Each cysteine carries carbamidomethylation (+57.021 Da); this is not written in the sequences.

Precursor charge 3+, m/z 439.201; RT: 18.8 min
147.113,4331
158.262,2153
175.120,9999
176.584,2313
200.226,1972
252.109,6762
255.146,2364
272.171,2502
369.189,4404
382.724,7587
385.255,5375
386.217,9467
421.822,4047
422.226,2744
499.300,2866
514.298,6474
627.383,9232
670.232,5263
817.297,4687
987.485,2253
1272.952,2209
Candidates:
1. CEHENFINPR (confident, 99%)
Modified residues: only the fixed ones
Elemental formula: C55H82N18O18S
Monoisotopic mass: 1314.5775 Da
Observed mass: 1314.581 Da
Order taken from the database: C1-N5
Peak labels: y1 at 175.120; y2 at 272.171; y3 at 386.217; y4 at 499.300; b5 at 670.232; b6 at 817.297; y2-NH3 at 255.146; y3-NH3 at 369.189

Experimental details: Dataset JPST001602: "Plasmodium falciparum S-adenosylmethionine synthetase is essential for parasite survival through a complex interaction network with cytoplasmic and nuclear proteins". Conditions of this sample: organism: Plasmodium falciparum; strain: NF54; extract: streptavidin pull-down of biotinylated proteins; method: nanoLC-MS/MS Orbitrap Exploris 480 DDA positive mode. The peptides come from proteins digested with trypsin. Ions fragmented via HCD.